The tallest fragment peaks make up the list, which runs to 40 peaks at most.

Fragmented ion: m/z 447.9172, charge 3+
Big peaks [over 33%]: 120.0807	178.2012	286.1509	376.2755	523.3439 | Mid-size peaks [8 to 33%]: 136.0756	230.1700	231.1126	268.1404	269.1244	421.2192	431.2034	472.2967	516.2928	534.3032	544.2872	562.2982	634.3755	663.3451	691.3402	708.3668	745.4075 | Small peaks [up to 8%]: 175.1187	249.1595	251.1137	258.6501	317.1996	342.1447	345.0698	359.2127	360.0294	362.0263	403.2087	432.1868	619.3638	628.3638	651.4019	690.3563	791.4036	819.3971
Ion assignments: 376.2755 (y1 +K[+229.1629]), 523.3439 (y2 +F), 651.4019 (y3 +Q), 286.1509 (b2 +ER), 562.2982 (b4 +YI), 691.3402 (b5 +E), 819.3971 (b6 +Q), 634.3755 (y3-NH3), 268.1404 (b2-H2O), 269.1244 (b2-NH3), 431.2034 (b3-H2O), 432.1868 (b3-NH3), 544.2872 (b4-H2O), 421.2192 (a3), 534.3032 (a4), 663.3451 (a5), 791.4036 (a6), 120.0807 (Imm-F), 136.0756 (Imm-Y), 230.1700 (tag ion)
Assignment: ERYIEQFK[+229.1629] (confidence 0.99)
PTMs: a TMT 6/10/11-plex tag on K8; Monoisotopic mass: 1340.7291 Da; Mass error: +0.5 ppm; Source protein: Alanine--glyoxylate aminotransferase 2, mitochondrial (Agxt2, Q3UEG6); Taxon: Mus musculus; Observed mass: 1340.730 Da; Order taken from the database: E1-R2, Y3-I4

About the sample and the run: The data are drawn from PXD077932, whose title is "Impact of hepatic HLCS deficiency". Organism(s): Mus musculus. Recorded for this sample: run type: fraction series; material: liver; genotype: Hlcs floxed; time: 24 h fasted; tmt mix: eGFP-injected control and iCre-injected Hlcs liver knockout; fraction: 20. Cleavage enzyme: trypsin. Acquisition details: instrument Orbitrap Fusion Lumos, fragmentation HCD.